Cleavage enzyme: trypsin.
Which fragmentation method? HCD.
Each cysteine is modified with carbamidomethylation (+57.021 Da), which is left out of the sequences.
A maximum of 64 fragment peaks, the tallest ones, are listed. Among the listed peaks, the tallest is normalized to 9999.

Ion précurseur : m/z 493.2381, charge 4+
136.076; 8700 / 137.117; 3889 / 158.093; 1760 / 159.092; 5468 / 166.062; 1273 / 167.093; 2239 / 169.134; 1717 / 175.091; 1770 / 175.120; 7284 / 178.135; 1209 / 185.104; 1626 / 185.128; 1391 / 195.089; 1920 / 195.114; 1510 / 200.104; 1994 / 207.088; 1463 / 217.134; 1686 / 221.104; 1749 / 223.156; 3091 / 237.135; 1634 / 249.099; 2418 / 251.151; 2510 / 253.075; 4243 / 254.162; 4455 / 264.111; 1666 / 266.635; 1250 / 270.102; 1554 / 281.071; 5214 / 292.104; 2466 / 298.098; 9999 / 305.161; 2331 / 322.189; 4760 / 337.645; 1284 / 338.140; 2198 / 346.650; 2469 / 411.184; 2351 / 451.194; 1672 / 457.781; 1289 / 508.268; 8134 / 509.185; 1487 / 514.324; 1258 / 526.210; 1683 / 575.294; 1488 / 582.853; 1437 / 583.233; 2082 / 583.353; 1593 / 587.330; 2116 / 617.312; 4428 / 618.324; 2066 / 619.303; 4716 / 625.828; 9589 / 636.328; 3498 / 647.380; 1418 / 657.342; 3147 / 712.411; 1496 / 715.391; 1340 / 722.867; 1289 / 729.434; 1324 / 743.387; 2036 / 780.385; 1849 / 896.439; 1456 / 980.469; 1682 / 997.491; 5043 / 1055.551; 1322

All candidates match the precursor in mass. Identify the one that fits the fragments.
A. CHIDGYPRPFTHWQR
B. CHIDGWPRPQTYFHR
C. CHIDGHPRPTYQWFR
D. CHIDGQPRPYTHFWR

C = CHIDGHPRPTYQWFR. The b and y ions that match come to 7 for A, 7 for B, 12 for C and 8 for D.

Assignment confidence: 0.99
Interpreted peaks: y1 (175.120) | y2 (322.189) | y3 (508.268) | y4 (636.328) | y7 (997.491) | y9 2+ (625.828) | y11 2+ (722.867) | y12 2+ (780.385) | b2 (298.098) | b3 (411.184) | b4 (526.210) | b5 (583.233) | y1-NH3 (158.093) | y2-NH3 (305.161) | y4-NH3 (619.303) | y7-NH3 (980.469) | y9-NH3 2+ (617.312) | a2 (270.102) | internal-GH-CO (167.093) | internal-GH (195.089) | internal-HI-CO (223.156) | internal-HI (251.151) | internal-PR (254.162) | internal-PRPTYQ (743.387) | Imm-Y (136.076) | Imm-W (159.092)